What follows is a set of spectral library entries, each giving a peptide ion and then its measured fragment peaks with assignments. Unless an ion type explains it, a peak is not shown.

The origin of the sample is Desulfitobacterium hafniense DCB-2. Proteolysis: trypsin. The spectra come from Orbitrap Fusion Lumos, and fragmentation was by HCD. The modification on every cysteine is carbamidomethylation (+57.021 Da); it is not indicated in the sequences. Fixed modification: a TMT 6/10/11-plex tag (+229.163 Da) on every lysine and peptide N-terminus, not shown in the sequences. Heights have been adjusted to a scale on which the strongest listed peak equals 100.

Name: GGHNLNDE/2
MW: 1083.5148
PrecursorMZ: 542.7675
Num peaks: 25
102.055 3 immonium E
110.072 10 immonium H
148.061 2 y1
200.140 8 internal NL-CO
202.083 2 internal ND-CO
228.135 5 internal NL
230.078 7 internal ND
230.171 13 intact tag
263.088 5 y2
287.192 4 b1
298.162 100 b4²⁺
316.220 4 a2
343.162 2 internal LND
344.214 22 b2
354.704 9 b5²⁺
403.212 6 b6-NH3²⁺
411.726 6 b6²⁺
453.279 25 a3
460.726 4 b7-NH3²⁺
469.239 4 b7²⁺
481.274 64 b3
567.323 6 a4
595.317 28 b4
680.407 5 a5
708.401 5 b5
Est. probability: 0.99

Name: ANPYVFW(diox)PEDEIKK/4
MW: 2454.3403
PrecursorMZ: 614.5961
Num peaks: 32
120.081 43 immonium F
136.076 6 immonium Y
199.109 6 internal PE-CO
227.103 7 internal PE
230.171 28 intact tag
273.214 3 a1
301.209 7 b1
342.131 6 internal PED
366.146 5 internal FW(diox)
376.278 21 y1
387.258 6 a2
415.253 100 b2
423.815 8 y3²⁺
439.601 3 y7³⁺
471.174 4 internal PEDE
488.338 15 y4²⁺
512.306 12 b3
545.850 16 y5²⁺
601.365 4 y6-H2O²⁺
610.372 16 y6²⁺
647.375 18 a4
658.898 86 y7²⁺
675.370 54 b4
733.538 4 y2
746.443 9 a5
759.420 13 y8-NH3²⁺
774.439 40 b5
841.467 11 y9²⁺
846.625 3 y3
921.509 7 b6
941.517 5 internal PEDEIK
1316.789 5 y7
Est. probability: 0.90

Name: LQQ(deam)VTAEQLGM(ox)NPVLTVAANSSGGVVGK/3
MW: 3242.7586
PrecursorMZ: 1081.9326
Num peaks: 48
169.134 47 internal PV-CO
197.129 25 internal PV
201.088 9 internal AE
201.124 8 internal VT
205.065 12 internal GM(ox)
230.171 51 intact tag
262.087 13 internal M(ox)N
299.173 8 internal QLG
310.214 12 internal PVL
311.173 18 internal NPV
319.109 18 internal GM(ox)N
329.147 7 internal AEQ
343.256 16 b1
376.277 39 y1
432.193 9 internal LGM(ox)N
433.300 100 y2
471.316 17 b2
532.368 79 y3
600.358 42 b3
631.437 14 y4
671.432 10 y5-NH3
688.459 20 y5
699.427 65 b4
745.481 31 y6
782.467 11 b5-H2O
800.475 60 b5
832.512 21 y7
853.502 13 b6-H2O
871.513 51 b6
919.545 30 y8
972.559 8 a7
1000.556 89 b7
1033.588 37 y9
1100.617 13 a8
1104.625 30 y10
1128.615 86 b8
1175.663 45 y11
1241.698 51 b9
1274.732 15 y12
1298.721 35 b10
1375.779 12 y13
1376.783 13 y13 13C
1381.761 9 b11-CH4SO
1445.754 10 b11
1446.756 12 b11 13C
1495.802 9 b12-CH4SO
1559.797 11 b12
1560.798 14 b12 13C
Est. probability: 0.95